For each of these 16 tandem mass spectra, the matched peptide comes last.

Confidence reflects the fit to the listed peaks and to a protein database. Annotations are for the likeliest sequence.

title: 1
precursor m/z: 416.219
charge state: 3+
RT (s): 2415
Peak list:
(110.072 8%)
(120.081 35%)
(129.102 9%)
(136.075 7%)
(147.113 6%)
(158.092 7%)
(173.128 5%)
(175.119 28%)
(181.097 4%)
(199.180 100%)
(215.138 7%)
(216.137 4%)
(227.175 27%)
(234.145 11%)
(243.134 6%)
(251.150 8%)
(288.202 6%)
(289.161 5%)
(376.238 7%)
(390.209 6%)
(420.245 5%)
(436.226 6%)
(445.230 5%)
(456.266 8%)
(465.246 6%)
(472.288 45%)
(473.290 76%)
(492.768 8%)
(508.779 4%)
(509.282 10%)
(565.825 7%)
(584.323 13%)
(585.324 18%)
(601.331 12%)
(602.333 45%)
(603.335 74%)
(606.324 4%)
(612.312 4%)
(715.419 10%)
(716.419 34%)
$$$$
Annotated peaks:
- y1, 147.113
- y2, 234.145
- y4, 420.245
- b2, 251.150
- b4, 465.246
- b5, 612.312
- y1-H2O, 129.102
- y2-H2O, 216.137
- a5, 584.323
- imm H, 110.072
- imm F, 120.081
Possible sequences:
* IHVDFSQSVSK (prob. 90%)
Elemental formula: C55H87N15O18

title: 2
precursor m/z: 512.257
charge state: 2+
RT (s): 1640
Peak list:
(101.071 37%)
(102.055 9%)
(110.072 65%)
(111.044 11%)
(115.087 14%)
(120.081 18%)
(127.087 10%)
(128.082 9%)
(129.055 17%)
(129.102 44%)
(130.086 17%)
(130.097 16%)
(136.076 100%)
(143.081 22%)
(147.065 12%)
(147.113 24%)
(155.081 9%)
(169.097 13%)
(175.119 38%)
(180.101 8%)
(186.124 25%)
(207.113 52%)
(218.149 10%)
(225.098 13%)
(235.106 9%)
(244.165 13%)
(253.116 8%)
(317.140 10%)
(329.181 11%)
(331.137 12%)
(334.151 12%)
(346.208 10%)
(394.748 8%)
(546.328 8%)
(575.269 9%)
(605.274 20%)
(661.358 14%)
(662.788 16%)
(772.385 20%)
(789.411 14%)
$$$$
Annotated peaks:
- y1, 147.113
- y2, 218.149
- y3, 346.208
- y5, 546.328
- y6, 661.358
- y7, 789.411
- b2, 235.106
- y1-H2O, 129.102
- y1-NH3, 130.086
- y3-NH3, 329.181
- y7-NH3, 772.385
- a2, 207.113
- imm Q, 101.071
- imm Y, 136.076
Possible sequences:
* AYQDSLQAK (prob. 99%)
Elemental formula: C44H70N12O16

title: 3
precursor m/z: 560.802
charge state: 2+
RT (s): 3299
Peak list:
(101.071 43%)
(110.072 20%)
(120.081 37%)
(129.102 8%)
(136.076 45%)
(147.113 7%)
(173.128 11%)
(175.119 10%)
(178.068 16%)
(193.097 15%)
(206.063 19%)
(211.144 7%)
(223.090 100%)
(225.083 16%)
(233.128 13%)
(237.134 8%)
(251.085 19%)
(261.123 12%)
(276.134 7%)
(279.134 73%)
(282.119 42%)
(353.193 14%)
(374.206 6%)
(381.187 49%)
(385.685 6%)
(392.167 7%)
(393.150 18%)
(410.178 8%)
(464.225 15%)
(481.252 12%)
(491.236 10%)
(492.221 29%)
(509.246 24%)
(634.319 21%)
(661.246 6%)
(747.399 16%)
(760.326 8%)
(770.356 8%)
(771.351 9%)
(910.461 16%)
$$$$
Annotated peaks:
- y1, 175.119
- y6, 634.319
- y7, 747.399
- y8, 910.461
- b2, 211.144
- b3, 374.206
- imm Y, 136.076
Possible sequences:
* LPYISAVSDR (prob. 90%)
Elemental formula: C50H81N13O16

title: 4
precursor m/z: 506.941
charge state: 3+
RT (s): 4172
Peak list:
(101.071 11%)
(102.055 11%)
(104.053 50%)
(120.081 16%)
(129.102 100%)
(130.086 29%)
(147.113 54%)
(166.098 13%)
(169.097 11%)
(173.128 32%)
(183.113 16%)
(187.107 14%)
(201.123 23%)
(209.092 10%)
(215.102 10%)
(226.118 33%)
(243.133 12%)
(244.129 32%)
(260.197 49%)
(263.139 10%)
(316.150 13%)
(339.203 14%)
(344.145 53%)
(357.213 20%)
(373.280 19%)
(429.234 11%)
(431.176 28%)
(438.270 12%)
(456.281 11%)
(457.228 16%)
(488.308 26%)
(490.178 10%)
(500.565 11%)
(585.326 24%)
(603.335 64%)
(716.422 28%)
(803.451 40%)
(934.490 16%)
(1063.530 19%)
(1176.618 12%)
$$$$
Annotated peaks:
- y1, 147.113
- y2, 260.197
- y3, 373.280
- y4, 488.308
- y5, 603.335
- y6, 716.422
- y7, 803.451
- y8, 934.490
- y9, 1063.530
- y10, 1176.618
- b2, 215.102
- b4, 456.281
- b5, 585.326
- y1-H2O, 129.102
- y1-NH3, 130.086
- b4-H2O, 438.270
- a2, 187.107
- int. SL-CO, 173.128
- int. SL-H2O, 183.113
- int. SL, 201.123
- int. IE, 243.133
- int. DK, 244.129
- int. SLD, 316.150
- int. LDD, 344.145
- int. DKI, 357.213
- int. SLDD, 431.176
- int. LDDI, 457.228
- imm E, 102.055
- imm M, 104.053
Possible sequences:
* VDKIEMSLDDIIK (prob. 99%)
Elemental formula: C66H115N15O23S

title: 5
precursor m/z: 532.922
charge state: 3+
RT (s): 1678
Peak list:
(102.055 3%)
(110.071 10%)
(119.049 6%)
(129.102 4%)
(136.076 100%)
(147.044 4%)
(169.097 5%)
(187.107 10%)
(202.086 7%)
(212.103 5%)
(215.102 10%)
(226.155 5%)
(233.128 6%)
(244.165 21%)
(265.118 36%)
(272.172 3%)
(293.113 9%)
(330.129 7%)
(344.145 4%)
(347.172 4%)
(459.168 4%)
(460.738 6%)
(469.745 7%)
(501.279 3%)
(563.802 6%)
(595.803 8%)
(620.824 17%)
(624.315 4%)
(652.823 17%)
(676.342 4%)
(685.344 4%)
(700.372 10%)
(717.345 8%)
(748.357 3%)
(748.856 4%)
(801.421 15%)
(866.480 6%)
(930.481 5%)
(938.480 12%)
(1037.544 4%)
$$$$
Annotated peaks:
- y2, 244.165
- y8, 930.481
- y10^2, 595.803
- y11^2, 624.315
- y12^2, 652.823
- y13^2, 717.345
- b2, 293.113
- y1-H2O, 129.102
- y2-H2O, 226.155
- y8-CH4SO, 866.480
- y10-CH4SO^2, 563.802
- y12-CH4SO^2, 620.824
- y13-CH4SO^2, 685.344
- a2, 265.118
- int. GGP, 212.103
- imm E, 102.055
- imm Y, 136.076
Possible sequences:
* YEGGPYGQRPM(ox)TPK (prob. 90%)
Elemental formula: C70H105N19O22S

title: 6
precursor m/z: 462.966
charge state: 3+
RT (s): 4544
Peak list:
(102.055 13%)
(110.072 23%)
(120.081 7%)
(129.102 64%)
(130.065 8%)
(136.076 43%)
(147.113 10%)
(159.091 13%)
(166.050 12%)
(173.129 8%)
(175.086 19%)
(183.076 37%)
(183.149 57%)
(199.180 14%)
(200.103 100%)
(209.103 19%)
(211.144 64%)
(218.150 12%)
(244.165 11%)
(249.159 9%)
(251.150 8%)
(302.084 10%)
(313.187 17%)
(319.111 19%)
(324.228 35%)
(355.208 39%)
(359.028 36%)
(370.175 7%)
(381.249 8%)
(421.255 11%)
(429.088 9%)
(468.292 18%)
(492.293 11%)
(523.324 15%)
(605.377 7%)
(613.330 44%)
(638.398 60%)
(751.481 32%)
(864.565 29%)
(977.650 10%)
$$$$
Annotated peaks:
- y1, 147.113
- y2, 218.150
- y3, 355.208
- y4, 468.292
- y6, 638.398
- y7, 751.481
- y8, 864.565
- y9, 977.650
- b2, 200.103
- b3, 313.187
- b5, 523.324
- y1-H2O, 129.102
- b2-NH3, 183.076
- int. IP-CO, 183.149
- int. HA, 209.103
- int. IP, 211.144
- int. IH, 251.150
- int. IPL, 324.228
- int. GIIH, 421.255
- imm H, 110.072
Possible sequences:
* AQIPLLLGIIHAK (prob. 99%)
Elemental formula: C66H115N17O15

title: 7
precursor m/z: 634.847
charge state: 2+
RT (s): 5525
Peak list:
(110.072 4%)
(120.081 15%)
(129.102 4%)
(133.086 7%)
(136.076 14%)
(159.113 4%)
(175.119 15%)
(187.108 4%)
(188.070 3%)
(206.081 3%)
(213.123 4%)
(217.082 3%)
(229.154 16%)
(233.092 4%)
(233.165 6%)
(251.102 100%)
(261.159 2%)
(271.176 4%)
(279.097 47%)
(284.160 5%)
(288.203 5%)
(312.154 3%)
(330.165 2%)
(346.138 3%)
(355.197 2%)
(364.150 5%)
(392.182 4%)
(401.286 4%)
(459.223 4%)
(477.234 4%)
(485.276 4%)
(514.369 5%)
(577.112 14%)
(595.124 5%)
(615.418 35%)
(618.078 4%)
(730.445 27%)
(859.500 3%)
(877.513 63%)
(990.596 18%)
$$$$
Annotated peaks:
- y1, 175.119
- y2, 288.203
- y3, 401.286
- y4, 514.369
- y5, 615.418
- y6, 730.445
- y7, 877.513
- y8, 990.596
- b2, 279.097
- b3, 392.182
- y2-NH3, 271.176
- y7-H2O, 859.500
- a2, 251.102
- int. DT, 217.082
- int. IF-CO, 233.165
- int. IF, 261.159
- int. DTL-H2O, 312.154
- int. DTL, 330.165
- int. FDT-H2O, 346.138
- int. FDT, 364.150
- int. IFDT, 477.234
- imm F, 120.081
- imm Y, 136.076
Possible sequences:
* DYIFDTLILR (prob. 99%)
Elemental formula: C60H93N13O17

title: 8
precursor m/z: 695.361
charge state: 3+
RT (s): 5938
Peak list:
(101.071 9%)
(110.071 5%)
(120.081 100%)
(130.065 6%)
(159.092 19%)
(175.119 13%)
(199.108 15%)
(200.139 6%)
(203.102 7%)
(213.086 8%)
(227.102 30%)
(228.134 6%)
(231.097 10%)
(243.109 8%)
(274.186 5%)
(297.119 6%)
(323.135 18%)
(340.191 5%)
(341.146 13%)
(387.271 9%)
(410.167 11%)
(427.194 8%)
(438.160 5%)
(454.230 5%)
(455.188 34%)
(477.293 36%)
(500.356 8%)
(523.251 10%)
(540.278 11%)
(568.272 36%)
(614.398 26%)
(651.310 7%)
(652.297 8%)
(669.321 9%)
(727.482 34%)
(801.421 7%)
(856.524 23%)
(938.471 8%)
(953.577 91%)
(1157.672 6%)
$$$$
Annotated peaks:
- y1, 175.119
- y2, 274.186
- y3, 387.271
- y4, 500.356
- y5, 614.398
- y6, 727.482
- y7, 856.524
- y8, 953.577
- y8^2, 477.293
- y10, 1157.672
- b2, 213.086
- b3, 341.146
- b4, 455.188
- b5, 568.272
- b6, 669.321
- b3-H2O, 323.135
- b4-NH3, 438.160
- b6-H2O, 651.310
- b6-NH3, 652.297
- a4, 427.194
- a5, 540.278
- int. PE-CO, 199.108
- int. NI-CO, 200.139
- int. TE-CO, 203.102
- int. PE, 227.102
- int. NI, 228.134
- int. TE, 231.097
- int. QN, 243.109
- int. PEIN, 454.230
- imm Q, 101.071
- imm F, 120.081
Possible sequences:
* (pyro)-QTQNITEEGFPEINLLVR (prob. 99%)
Elemental formula: C92H146N24O31

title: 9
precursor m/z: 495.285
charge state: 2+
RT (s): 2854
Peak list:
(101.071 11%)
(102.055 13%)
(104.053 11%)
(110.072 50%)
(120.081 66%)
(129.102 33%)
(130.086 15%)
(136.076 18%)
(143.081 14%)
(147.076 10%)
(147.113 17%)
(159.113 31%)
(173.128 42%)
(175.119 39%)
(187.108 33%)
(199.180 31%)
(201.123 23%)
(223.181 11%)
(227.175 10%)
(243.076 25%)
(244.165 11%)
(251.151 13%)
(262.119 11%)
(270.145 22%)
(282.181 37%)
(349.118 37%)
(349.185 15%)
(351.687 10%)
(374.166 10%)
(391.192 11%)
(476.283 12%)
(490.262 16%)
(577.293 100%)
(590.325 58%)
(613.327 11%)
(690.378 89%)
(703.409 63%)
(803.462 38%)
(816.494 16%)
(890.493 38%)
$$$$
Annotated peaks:
- y1, 175.119
- y3, 391.192
- y4, 490.262
- y5, 577.293
- y6, 690.378
- y7, 803.462
- y8, 890.493
- b2, 187.108
- y3-NH3, 374.166
- b3-H2O, 282.181
- a2, 159.113
- imm E, 102.055
Possible sequences:
* VSILSVSER (prob. 99%)
Elemental formula: C42H76N12O15

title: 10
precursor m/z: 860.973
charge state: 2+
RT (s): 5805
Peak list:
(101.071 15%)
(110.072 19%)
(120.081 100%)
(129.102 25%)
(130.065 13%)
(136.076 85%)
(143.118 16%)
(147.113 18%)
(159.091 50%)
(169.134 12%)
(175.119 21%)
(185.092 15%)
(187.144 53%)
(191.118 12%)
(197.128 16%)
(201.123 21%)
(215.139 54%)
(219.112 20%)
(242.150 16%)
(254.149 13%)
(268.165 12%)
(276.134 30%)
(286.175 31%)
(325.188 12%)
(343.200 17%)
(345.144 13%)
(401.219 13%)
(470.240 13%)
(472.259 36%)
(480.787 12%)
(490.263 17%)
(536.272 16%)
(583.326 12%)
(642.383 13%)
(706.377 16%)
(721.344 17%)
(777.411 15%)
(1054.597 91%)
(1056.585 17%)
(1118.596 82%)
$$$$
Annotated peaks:
- y1, 147.113
- y4, 536.272
- y6, 706.377
- y7, 777.411
- y10, 1118.596
- b2, 215.139
- b3, 286.175
- b5, 490.263
- y1-H2O, 129.102
- y6-CH4SO, 642.383
- y10-CH4SO, 1054.597
- b2-H2O, 197.128
- b3-H2O, 268.165
- b5-H2O, 472.259
- a2, 187.144
- int. AF-CO, 191.118
- int. AF, 219.112
- int. LAG, 242.150
- int. AFG, 276.134
- int. PMLAG, 470.240
- int. PMLAGI, 583.326
- imm F, 120.081
Possible sequences:
* TLAFGIPMLAGIM(ox)ELK (prob. 99%)
Elemental formula: C79H133N17O21S2

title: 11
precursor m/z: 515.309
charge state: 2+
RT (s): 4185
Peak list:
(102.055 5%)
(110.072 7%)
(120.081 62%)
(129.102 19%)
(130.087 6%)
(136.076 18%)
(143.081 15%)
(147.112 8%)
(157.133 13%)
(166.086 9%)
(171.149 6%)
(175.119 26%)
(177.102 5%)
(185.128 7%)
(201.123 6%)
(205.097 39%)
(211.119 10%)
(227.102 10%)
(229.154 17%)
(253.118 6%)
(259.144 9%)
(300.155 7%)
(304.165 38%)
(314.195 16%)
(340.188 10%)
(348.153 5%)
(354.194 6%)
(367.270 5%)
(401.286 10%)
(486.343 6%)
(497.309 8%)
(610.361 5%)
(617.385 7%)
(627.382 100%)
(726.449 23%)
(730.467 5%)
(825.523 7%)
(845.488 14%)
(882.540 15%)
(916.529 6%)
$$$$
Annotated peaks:
- y1, 175.119
- y4, 486.343
- y5, 617.385
- y6, 730.467
- y7, 845.488
- y8, 916.529
- b2, 185.128
- b3, 300.155
- a2, 157.133
Possible sequences:
* LADLMLVVR (prob. 99%)
Elemental formula: C46H84N12O12S

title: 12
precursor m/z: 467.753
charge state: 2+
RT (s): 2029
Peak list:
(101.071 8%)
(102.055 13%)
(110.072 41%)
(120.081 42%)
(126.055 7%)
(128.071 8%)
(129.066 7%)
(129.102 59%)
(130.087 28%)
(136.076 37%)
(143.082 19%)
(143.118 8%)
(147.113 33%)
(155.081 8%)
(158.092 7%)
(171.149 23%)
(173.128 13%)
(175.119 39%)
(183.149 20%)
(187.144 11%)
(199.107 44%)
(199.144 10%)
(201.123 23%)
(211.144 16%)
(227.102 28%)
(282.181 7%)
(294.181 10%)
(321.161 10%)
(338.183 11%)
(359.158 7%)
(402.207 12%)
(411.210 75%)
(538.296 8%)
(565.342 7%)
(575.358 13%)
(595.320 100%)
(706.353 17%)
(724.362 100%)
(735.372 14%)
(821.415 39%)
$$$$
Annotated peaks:
- y1, 175.119
- y2, 338.183
- y4, 538.296
- y5, 595.320
- y6, 724.362
- y7, 821.415
- y7^2, 411.210
- b2, 211.144
- y1-NH3, 158.092
- y6-H2O, 706.353
- y7-H2O^2, 402.207
- a2, 183.149
- int. TV-CO, 173.128
- int. PE-CO, 199.107
- int. TV, 201.123
- int. PE, 227.102
- imm E, 102.055
- imm Y, 136.076
Possible sequences:
* LPEGTVYR (prob. 99%)
Elemental formula: C42H67N11O13

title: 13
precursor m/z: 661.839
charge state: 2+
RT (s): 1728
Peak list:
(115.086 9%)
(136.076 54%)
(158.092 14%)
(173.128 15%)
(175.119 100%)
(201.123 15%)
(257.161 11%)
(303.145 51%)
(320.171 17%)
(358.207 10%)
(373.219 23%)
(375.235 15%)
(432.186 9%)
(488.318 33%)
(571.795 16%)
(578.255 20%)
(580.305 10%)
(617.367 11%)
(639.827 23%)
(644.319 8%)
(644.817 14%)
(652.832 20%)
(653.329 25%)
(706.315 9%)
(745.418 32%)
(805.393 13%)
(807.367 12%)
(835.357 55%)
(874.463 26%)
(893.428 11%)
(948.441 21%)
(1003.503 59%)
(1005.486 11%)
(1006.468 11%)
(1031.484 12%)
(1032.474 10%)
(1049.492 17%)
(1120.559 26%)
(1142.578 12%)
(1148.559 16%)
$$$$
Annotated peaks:
- y1, 175.119
- y3, 375.235
- y4, 488.318
- y5, 617.367
- y6, 745.418
- y7, 874.463
- y8, 1003.503
- y9^2, 580.305
- b2, 320.171
- b4, 578.255
- b5, 706.315
- b6, 835.357
- b7, 948.441
- b8, 1049.492
- b9, 1148.559
- y1-NH3, 158.092
- y2-NH3, 257.161
- y3-NH3, 358.207
- y9-NH3, 1142.578
- y9-NH3^2, 571.795
- b2-NH3, 303.145
- b3-NH3, 432.186
- b8-H2O, 1031.484
- a6, 807.367
- a9, 1120.559
- prec-H2O^2, 652.832
- prec-NH3^2, 653.329
- int. TV-CO, 173.128
- int. TV, 201.123
- imm Y, 136.076
Possible sequences:
* YREEQEITVR (prob. 99%)
Elemental formula: C56H91N17O20

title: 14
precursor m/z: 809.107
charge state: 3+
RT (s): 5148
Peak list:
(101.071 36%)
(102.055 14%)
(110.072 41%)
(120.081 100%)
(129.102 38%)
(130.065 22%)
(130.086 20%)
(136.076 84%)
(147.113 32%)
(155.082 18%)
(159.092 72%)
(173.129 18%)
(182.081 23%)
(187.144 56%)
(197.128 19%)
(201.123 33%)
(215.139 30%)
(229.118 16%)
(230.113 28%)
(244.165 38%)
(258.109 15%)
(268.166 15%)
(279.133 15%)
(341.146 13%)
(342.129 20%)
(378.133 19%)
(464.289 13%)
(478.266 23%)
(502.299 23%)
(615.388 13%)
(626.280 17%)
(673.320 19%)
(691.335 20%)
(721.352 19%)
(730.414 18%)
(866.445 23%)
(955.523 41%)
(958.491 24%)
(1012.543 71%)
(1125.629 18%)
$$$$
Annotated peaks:
- y1, 147.113
- y4, 502.299
- y5, 615.388
- y6, 730.414
- y8, 955.523
- y8^2, 478.266
- y9, 1012.543
- y10, 1125.629
- b2, 215.139
- b6, 691.335
- b9, 958.491
- y1-H2O, 129.102
- y1-NH3, 130.086
- b2-H2O, 197.128
- b6-H2O, 673.320
- a2, 187.144
- int. PGI, 268.166
- int. PQD, 341.146
- int. TEM(ox), 378.133
- imm Q, 101.071
- imm E, 102.055
Possible sequences:
* TITEM(ox)VPGILTQLGPQDINQLK (prob. 90%)
Elemental formula: C106H181N27O35S

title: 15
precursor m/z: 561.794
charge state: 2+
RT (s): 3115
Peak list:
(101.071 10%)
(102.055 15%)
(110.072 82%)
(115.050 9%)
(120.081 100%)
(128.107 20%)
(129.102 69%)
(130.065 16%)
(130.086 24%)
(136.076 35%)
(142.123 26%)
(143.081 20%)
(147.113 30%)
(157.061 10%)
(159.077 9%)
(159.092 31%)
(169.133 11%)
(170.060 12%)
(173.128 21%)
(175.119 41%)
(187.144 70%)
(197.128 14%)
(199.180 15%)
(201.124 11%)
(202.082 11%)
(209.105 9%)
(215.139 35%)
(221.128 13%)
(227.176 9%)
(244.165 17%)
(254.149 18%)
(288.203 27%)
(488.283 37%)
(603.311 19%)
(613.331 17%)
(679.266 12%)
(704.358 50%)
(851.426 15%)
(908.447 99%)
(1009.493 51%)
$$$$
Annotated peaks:
- y1, 175.119
- y2, 288.203
- y4, 488.283
- y5, 603.311
- y6, 704.358
- y7, 851.426
- y8, 908.447
- y9, 1009.493
- b2, 215.139
- b2-H2O, 197.128
- b3-H2O, 254.149
- a2, 187.144
- a3, 244.165
- int. TG, 159.077
- imm E, 102.055
- imm F, 120.081
Possible sequences:
* ITGFTDAELR (prob. 99%)
Elemental formula: C49H79N13O17

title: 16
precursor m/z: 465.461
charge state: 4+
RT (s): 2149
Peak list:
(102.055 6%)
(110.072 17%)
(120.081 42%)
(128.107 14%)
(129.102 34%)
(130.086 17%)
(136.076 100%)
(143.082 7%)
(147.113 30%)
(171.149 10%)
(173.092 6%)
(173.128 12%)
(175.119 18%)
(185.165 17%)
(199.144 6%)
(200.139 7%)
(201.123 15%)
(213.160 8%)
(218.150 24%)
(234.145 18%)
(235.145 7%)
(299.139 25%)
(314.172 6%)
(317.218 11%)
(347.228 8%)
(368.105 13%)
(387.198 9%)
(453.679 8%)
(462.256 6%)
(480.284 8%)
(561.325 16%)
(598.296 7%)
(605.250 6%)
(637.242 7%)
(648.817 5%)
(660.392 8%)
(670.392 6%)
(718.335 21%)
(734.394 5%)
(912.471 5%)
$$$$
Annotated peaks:
- y1, 147.113
- y2, 218.150
- y3, 317.218
- y4, 480.284
- y1-H2O, 129.102
- y1-NH3, 130.086
- y2-H2O, 200.139
- y2-NH3, 201.123
- a2, 299.139
- imm H, 110.072
- imm F, 120.081
- imm Y, 136.076
Possible sequences:
* YYPHTHNM(ox)DGFYVAK (prob. 90%)
Elemental formula: C86H115N21O24S

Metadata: The sample analysed here came from Drosophila melanogaster. Proteins were cut into peptides with trypsin. For these measurements the instrument was Q Exactive and fragmentation was done by HCD.